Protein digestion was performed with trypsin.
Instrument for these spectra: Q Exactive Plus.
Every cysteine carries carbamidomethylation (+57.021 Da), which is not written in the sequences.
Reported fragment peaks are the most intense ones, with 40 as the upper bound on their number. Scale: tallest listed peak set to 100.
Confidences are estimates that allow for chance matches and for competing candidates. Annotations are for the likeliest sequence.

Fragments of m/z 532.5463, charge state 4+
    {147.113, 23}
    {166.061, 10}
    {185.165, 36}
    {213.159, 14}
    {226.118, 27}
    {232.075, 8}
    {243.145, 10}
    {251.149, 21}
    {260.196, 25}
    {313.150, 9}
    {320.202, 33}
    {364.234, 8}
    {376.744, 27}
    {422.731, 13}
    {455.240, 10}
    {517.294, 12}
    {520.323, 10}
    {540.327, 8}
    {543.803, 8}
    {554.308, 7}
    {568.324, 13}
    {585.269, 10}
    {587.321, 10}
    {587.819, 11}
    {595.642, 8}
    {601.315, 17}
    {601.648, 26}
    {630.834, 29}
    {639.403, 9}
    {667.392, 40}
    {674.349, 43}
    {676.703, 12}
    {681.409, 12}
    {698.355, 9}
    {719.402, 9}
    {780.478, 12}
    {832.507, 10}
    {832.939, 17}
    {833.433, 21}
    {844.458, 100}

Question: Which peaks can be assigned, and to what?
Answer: 147.113 y1 | 185.165 a2 | 213.159 b2 | 243.145 internal NK | 251.149 internal IH | 260.196 y2 | 364.234 internal LIH | 422.731 y7^2+ | 455.240 internal IHGF | 517.294 y4 | 520.323 b5 | 543.803 y9^2+ | 585.269 internal PMVQE | 587.321 y10^2+ | 587.819 y10^2+ M+1 | 601.315 y16^3+ | 601.648 y16^3+ M+1 | 630.834 y11^2+ | 667.392 b6 | 674.349 y12^2+ | 676.703 y18^3+ | 698.355 internal PMVQEI | 780.478 b7 | 832.939 y15^2+ | 844.458 y7

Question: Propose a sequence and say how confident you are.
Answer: VLIHGFLSSSNKPMVQEIK
Certainty: 99%